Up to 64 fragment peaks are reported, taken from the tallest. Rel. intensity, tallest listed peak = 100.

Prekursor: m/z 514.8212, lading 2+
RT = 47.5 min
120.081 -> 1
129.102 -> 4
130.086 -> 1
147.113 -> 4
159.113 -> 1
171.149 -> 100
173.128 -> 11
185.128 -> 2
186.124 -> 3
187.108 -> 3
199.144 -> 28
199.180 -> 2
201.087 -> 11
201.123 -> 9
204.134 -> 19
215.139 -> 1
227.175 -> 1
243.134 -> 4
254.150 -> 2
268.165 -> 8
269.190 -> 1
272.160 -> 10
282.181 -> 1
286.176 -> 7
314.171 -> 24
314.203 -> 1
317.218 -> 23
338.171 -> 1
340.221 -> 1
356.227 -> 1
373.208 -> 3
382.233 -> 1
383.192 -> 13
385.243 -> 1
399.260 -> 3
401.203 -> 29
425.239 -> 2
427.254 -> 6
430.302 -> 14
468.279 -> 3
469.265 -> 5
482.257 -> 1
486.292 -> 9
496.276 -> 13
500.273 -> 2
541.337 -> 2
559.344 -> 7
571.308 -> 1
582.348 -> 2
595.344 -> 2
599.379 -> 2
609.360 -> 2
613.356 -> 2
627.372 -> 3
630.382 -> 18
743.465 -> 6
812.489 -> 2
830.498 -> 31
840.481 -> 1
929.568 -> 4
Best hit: VVSLAELIGK
Confidence in the match: 0.99
Molecular formula: C47H85N11O14
Theoretical neutral mass: 1027.6277 Da
Explained intensity: 84%
Backbone bonds with an ion: 9 of 9
Order taken from the database: none
Peak annotations:
- y1-H2O, 129.10
- y1-NH3, 130.09
- y1, 147.11
- a2, 171.15
- internal-SL-CO, 173.13
- internal-LA, 185.13
- y2-H2O, 186.12
- y2-NH3, 187.11
- b2, 199.14
- internal-LI-CO, 199.18
- internal-AE, 201.09
- internal-SL, 201.12
- y2, 204.13
- internal-EL-CO, 215.14
- internal-LI, 227.18
- internal-EL, 243.13
- internal-SLA-H2O, 254.15
- b3-H2O, 268.17
- internal-SLA, 272.16
- b3, 286.18
- internal-LAE, 314.17
- y3, 317.22
- b4, 399.26
- internal-SLAE, 401.20
- internal-LAEL, 427.25
- y4, 430.30
- y5-H2O, 541.34
- y5, 559.34
- y6-NH3, 613.36
- y6, 630.38
- y7, 743.47
- y8-H2O, 812.49
- y8, 830.50
- y9, 929.57

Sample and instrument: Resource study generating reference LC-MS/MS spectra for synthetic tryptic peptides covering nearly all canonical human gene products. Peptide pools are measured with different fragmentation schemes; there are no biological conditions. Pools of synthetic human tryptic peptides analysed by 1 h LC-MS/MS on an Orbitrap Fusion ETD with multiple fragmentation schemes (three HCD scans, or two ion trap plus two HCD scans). Fragmentation method: HCD. No biological sample was used; the peptides were synthesised.